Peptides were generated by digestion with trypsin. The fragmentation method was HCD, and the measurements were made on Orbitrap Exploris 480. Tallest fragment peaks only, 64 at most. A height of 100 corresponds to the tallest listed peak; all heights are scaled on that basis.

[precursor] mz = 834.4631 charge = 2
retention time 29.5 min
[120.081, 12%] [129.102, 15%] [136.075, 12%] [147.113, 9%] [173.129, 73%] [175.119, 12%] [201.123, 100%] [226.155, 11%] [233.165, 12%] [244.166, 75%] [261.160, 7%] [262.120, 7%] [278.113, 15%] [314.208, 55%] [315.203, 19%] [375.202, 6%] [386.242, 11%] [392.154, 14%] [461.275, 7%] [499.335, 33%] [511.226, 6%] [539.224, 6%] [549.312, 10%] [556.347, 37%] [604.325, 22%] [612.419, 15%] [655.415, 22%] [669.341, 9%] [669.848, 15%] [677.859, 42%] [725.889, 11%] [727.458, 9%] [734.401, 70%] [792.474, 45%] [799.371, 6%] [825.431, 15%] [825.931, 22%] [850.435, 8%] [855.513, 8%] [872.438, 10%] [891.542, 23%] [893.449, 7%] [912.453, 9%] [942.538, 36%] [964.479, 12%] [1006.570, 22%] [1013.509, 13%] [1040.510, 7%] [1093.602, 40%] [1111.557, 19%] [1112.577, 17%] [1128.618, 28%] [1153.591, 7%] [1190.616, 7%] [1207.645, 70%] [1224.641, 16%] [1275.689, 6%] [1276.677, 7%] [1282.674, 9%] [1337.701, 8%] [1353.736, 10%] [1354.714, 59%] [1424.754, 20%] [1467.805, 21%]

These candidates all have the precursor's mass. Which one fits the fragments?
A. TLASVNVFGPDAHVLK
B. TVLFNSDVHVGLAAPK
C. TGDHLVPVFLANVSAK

It's B: TVLFNSDVHVGLAAPK. The b and y ion matches total 1 for A, 23 for B and 2 for C.

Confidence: very high, 99%
Peak assignments: b2+ at 201.123, y2+ at 244.166, a2+ at 173.129, y14++ at 734.401, y12+ at 1207.645, y13+ at 1354.714, b3+ at 314.208, y8+ at 792.474, y13++ at 677.859, y11+ at 1093.602, y6+ at 556.347, y9+ at 891.542, y10+ at 1006.570, y7+ at 655.415, y12++ at 604.325, y14+ at 1467.805, b14+ at 1424.754, y3+ at 315.203, b10+ at 1112.577, y1-H2O+ at 129.102, b9+ at 1013.509, immonium F at 120.081, internal-LF-CO at 233.165, y14-NH3++ at 725.889, y2-H2O+ at 226.155, y4+ at 386.242, b12+ at 1282.674, y13-NH3++ at 669.341, y1+ at 147.113, b4+ at 461.275, internal-FN at 262.120, y12-NH3+ at 1190.616, internal-LF at 261.160, internal-LFN at 375.202
Probable second peptide in the scan: YNNFWSQDIPVKR [z=2] - y1+ at 175.119, b2+ at 278.113, b3+ at 392.154, y4+ at 499.335, b4+ at 539.224, y5+ at 612.419, y8+ at 942.538, y9+ at 1128.618, y10+ at 1275.689